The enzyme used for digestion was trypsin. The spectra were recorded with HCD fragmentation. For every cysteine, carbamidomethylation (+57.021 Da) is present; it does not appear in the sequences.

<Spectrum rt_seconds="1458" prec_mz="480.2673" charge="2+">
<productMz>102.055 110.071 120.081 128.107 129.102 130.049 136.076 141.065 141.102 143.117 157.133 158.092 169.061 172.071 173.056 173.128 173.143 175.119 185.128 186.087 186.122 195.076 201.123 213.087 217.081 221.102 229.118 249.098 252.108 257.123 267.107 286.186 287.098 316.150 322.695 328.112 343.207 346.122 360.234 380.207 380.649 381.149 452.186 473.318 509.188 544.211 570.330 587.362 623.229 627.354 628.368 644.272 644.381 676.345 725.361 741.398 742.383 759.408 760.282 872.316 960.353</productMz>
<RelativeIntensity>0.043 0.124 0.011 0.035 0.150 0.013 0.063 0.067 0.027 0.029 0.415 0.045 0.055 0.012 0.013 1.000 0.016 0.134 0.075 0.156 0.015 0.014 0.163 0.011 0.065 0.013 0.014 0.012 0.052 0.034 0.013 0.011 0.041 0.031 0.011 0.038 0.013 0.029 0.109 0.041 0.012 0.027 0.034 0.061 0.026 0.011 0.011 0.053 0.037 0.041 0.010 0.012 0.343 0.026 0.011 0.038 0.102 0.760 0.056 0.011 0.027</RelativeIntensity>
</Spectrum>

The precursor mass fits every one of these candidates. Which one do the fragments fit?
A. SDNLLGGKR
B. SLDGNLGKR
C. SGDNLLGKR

Candidate B. Matched ions (b and y): 2 for A, 10 for B and 3 for C.

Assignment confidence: 0.99
Interpreted peaks:
158.092: y1-NH3
172.071: int GN
173.056: int DG
173.128: a2
175.119: y1
186.122: int GK
201.123: b2
229.118: int LD
286.186: y2-NH3
287.098: int DGN
316.150: b3
322.695: y6(2+)
343.207: y3-NH3
360.234: y3
380.207: y7(2+)
473.318: y4
570.330: y5-NH3
587.362: y5
627.354: y6-NH3
644.381: y6
741.398: y7-H2O
742.383: y7-NH3
759.408: y7